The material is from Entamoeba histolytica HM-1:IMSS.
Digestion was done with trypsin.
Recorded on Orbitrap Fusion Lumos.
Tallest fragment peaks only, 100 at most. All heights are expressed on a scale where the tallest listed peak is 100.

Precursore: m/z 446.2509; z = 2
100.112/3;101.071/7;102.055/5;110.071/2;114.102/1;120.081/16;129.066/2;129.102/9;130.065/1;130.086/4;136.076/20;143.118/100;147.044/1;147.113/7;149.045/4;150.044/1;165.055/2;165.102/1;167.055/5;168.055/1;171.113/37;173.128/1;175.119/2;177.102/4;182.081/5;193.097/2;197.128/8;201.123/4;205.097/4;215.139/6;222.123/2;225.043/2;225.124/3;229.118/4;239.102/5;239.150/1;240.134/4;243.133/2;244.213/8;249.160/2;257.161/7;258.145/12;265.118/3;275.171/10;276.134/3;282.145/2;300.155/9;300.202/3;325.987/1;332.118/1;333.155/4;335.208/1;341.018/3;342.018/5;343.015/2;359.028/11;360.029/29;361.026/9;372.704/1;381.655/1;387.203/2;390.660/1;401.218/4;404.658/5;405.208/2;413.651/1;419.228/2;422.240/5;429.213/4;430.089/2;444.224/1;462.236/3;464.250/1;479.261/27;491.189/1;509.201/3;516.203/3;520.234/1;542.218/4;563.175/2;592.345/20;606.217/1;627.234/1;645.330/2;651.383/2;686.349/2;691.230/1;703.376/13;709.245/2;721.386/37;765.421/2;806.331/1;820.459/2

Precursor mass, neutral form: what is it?
From (m/z − 1.00728) × 2 we get 890.487 Da.

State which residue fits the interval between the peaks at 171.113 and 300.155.
A residue mass of 129.043, that of glutamate (E), matches the observed gap of 129.042.

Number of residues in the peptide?
Its length is 8 residues.

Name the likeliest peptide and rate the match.
- AVEIGFQK (prob. 99%)

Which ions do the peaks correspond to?
m/z 101.07: imm Q
m/z 102.06: imm E
m/z 120.08: imm F
m/z 129.10: y1-H2O
m/z 130.09: y1-NH3
m/z 143.12: a2
m/z 147.11: y1
m/z 171.11: b2
m/z 177.10: int GF-CO
m/z 201.12: int VE-CO
m/z 205.10: int GF
m/z 215.14: int EI-CO
m/z 225.12: int EI-H2O
m/z 229.12: int VE
m/z 240.13: y4^2+
m/z 243.13: int EI
m/z 257.16: y2-H2O
m/z 258.15: y2-NH3
m/z 275.17: y2
m/z 276.13: int FQ
m/z 282.15: b3-H2O
m/z 300.16: b3
m/z 333.16: int GFQ
m/z 422.24: y3
m/z 462.24: y4-NH3
m/z 479.26: y4
m/z 592.35: y5
m/z 703.38: y6-H2O
m/z 721.39: y6
m/z 820.46: y7